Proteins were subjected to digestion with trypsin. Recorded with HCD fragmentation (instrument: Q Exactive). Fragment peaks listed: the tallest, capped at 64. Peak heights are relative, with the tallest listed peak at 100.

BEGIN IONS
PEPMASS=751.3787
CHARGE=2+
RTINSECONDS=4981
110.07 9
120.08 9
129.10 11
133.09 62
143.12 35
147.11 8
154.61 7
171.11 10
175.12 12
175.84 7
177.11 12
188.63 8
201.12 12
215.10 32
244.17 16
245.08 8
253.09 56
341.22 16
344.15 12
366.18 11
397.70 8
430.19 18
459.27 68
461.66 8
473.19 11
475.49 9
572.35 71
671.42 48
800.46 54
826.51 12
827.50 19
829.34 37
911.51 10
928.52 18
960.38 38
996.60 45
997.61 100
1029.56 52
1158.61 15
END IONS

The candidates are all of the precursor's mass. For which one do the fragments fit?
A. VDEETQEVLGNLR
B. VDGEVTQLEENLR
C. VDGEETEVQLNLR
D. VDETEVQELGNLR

A, namely VDEETQEVLGNLR. Matched b and y ions stand at 11 for A, 2 for B, 2 for C and 7 for D.

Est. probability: 0.99
Annotation: 175.12 y1, 215.10 b2, 344.15 b3, 459.27 y4, 473.19 b4, 572.35 y5, 671.42 y6, 800.46 y7, 928.52 y8, 1029.56 y9, 1158.61 y10